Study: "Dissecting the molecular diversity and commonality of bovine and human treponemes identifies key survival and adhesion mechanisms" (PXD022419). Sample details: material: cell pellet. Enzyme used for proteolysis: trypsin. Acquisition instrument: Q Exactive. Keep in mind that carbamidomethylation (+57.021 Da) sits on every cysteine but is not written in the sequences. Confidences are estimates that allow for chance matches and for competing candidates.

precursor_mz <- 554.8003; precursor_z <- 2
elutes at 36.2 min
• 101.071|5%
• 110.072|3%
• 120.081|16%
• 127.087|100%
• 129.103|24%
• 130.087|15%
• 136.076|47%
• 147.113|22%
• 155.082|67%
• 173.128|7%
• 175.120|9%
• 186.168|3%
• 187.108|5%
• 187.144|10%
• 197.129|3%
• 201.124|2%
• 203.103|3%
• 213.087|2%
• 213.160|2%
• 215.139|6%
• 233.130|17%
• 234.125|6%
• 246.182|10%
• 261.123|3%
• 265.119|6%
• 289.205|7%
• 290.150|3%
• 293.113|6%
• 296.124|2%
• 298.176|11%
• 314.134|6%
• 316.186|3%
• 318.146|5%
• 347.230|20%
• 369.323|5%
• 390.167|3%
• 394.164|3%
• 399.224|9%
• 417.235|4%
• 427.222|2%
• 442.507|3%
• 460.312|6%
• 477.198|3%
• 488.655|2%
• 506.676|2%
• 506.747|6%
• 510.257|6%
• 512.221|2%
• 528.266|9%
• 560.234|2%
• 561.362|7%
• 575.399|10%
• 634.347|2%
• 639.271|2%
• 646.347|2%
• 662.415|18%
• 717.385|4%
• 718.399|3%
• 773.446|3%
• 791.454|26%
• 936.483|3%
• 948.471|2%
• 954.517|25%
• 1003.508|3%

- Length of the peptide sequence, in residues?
  The peptide has 10 residues.

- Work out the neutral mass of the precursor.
  1107.586 Da, from (m/z − 1.00728) × 2.

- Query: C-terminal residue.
  Lysine, written K.

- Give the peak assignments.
  y1 +K at 147.113; y2 +V at 246.182; y3 +T at 347.230; y4 +L at 460.312; y5 +T at 561.362; y6 +T at 662.415; y7 +E at 791.454; y8 +Y at 954.517; b2 +GP at 155.082; b3 +Y at 318.146; y1-H2O at 129.103; y1-NH3 at 130.087; y7-H2O at 773.446; a2 at 127.087; a3 at 290.150; internal TV-CO at 173.128; internal TL-CO at 187.144; internal TL-H2O at 197.129; internal TV at 201.124; internal TT at 203.103; internal TL at 215.139; internal PY-CO at 233.130; internal PY at 261.123; internal YE-CO at 265.119; internal YE at 293.113; internal TTL-H2O at 298.176; internal TTL at 316.186; internal PYE at 390.167; internal YET at 394.164; internal TTLT at 417.235; Imm-Y at 136.076

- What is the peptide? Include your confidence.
  - GPYETTLTVK - 99%

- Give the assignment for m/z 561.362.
  It is y5 at m/z 561.362: the last 5 residues (TLTVK), charge 1+.

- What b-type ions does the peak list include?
  b2 and b3.